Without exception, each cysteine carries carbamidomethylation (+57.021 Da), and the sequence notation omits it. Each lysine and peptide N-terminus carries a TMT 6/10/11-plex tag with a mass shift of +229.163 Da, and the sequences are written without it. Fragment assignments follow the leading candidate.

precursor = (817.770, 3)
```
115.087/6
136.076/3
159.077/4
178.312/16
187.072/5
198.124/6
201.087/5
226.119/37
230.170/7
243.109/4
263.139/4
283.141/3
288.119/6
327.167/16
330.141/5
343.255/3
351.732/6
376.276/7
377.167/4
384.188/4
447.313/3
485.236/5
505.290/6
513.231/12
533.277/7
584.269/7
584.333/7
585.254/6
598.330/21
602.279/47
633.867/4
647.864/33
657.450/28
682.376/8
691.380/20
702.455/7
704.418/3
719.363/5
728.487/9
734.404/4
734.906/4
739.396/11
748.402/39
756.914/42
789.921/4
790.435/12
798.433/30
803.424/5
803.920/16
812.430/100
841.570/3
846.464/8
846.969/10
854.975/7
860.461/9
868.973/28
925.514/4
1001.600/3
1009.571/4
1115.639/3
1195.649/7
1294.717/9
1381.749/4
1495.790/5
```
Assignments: 377.17 y4, 602.28 y6 +PQ, 702.46 b2 +KD, 351.73 b2++, 1009.57 b5 +YGS, 505.29 b5++, 1195.65 b6 +W, 598.33 b6++, 1294.72 b7 +V, 647.86 b7++, 1381.75 b8 +S, 691.38 b8++, 1495.79 b9 +N, 748.40 b9++, 812.43 b10++ +Q, 868.97 b11++ +L, 925.51 b12++ +I, 201.09 y2-H2O, 584.27 y6-H2O, 585.25 y6-NH3, 682.38 b8-H2O++, 739.40 b9-H2O++, 803.42 b10-H2O++, 803.92 b10-NH3++, 860.46 b11-NH3++, 159.08 int. TG, 187.07 int. GE, 198.12 int. PQ-CO, 226.12 int. PQ, 243.11 int. NQ, 288.12 int. TGE, 327.17 int. PQT, 330.14 int. SNQ, 384.19 int. PQTG, 513.23 int. PQTGE, 136.08 imm. Y, 230.17 intact tag
Peptide call: KDYGSWVSNQLIPQTGEA [0.99]
Elemental formula: C104[13C]8H173N25[15N]2O34
Calculated mass: 2450.2847 Da
Intensity explained: 69%
Bonds covered: 10 of 17
Source protein: Cytochrome c oxidase subunit 2 (COX2, P93285)
Position in protein: 243-260
Organism: Arabidopsis thaliana

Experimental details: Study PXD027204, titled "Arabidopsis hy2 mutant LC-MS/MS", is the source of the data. The sample was prepared from Arabidopsis thaliana. The protein sample was treated with trypsin for digestion. The instrument in this experiment was Orbitrap Fusion Lumos; ions were fragmented by HCD.